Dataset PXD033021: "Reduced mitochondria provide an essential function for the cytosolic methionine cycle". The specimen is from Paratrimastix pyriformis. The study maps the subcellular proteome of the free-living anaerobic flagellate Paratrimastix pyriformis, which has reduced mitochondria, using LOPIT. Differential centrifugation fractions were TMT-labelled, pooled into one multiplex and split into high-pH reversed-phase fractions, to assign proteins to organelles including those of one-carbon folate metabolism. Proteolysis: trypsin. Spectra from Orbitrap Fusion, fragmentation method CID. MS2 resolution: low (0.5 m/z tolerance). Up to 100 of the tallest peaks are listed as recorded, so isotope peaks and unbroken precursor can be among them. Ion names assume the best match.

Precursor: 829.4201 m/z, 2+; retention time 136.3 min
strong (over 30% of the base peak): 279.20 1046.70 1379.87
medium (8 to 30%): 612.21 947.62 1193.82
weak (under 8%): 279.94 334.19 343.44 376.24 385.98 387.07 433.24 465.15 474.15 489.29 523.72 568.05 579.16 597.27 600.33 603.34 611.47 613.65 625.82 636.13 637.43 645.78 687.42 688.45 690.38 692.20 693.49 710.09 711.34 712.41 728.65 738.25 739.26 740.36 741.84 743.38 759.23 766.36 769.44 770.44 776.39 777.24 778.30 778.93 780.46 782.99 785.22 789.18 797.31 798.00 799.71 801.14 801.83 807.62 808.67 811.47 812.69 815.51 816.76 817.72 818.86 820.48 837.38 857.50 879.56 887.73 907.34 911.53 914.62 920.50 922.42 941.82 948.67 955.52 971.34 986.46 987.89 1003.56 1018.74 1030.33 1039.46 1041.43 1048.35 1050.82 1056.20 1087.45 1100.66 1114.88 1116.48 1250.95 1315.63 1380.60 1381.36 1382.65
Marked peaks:
279.20	y2
465.15	y4
612.21	y5
711.34	y6
1315.63	y11
687.42	b4
947.62	b6
1046.70	b7
1193.82	b8
1379.87	b10
820.48	precursor-H2O 2+
688.45	b4 M+1
712.41	y6 M+1
948.67	b6 M+1
Interpretation: (+229.16)-ISQEPYVFGEPY
Posterior probability: 0.99
Modifications: a TMT 6/10/11-plex tag on the N-terminus | Chemical formula: C76[13C]4H113N14[15N]O23 | Error: +1.1 ppm | Explained intensity: 58% | Bond coverage: 6 of 11 | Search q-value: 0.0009 | Precursor neutral mass: 1656.826 Da | Termini: one end was not made by the enzyme | Order taken from the database: S2-E4, P5-Y6, G9-E10, P11-Y12